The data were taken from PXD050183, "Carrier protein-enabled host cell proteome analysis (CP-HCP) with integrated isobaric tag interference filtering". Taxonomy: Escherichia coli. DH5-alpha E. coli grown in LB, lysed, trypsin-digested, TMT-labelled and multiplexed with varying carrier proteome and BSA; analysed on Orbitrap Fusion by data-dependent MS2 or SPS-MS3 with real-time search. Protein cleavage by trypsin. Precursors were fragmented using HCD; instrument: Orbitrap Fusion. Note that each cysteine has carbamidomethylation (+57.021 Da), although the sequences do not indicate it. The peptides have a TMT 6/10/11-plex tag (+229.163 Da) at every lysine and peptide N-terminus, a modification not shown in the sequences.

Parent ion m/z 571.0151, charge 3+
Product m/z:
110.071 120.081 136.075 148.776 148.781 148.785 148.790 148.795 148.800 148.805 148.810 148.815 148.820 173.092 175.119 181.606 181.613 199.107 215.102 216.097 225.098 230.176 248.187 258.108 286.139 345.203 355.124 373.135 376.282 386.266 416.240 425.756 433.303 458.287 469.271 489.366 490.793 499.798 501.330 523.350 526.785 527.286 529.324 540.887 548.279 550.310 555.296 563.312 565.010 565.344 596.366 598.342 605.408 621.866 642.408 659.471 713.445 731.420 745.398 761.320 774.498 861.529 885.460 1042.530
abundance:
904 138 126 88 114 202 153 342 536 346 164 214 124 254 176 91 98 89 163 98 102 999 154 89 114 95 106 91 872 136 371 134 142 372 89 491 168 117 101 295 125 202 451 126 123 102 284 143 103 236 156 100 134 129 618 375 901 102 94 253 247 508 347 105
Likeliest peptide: ADLLAHSDGLIK
ID confidence: 99%
PTMs: only the fixed ones
Formula: C71[13C]8H133N17[15N]2O22
Calculated mass: 1710.0082 Da
Mass error: +8.9 ppm
Intensity explained: 47%
Backbone bonds with an ion: 10 of 11
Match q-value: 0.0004
Species: Escherichia coli
Specificity: one end was not made by the enzyme
Residues whose order the peaks leave open: A1-D2
Peak labels: 110.071 Imm-H, 225.098 internal-HS, 286.139 internal-DGL, 376.282 y1, 416.240 b2, 425.756 b6++, 469.271 b7++, 489.366 y2, 490.793 y7-H2O++, 499.798 y7++, 501.330 a3, 526.785 b8++, 529.324 b3, 555.296 b9++, 565.010 parent-H2O+++, 565.344 parent-NH3+++, 642.408 b4, 659.471 y4, 713.445 b5, 774.498 y5, 861.529 y6